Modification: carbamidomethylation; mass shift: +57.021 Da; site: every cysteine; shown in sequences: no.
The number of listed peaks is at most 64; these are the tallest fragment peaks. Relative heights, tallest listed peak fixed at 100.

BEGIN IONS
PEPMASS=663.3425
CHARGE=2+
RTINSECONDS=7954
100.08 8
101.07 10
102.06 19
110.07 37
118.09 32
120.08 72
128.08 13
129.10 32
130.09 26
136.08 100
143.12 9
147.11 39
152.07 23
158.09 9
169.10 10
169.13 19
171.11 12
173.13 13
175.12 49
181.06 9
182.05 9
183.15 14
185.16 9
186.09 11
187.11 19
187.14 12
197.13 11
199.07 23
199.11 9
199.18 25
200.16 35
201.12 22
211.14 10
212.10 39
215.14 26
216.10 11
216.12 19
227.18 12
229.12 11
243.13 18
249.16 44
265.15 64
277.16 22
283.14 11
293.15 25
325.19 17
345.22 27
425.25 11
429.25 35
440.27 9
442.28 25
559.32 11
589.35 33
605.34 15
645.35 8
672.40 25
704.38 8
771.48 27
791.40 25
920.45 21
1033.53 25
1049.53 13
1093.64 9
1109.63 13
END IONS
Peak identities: nothing assigned
Leading candidate: unidentified
Observed mass: 1324.670 Da

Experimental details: Species in the dataset: Caenorhabditis elegans and Homo sapiens. Enzymatic digestion was performed using trypsin. Spectra from Q Exactive HF, fragmentation method HCD.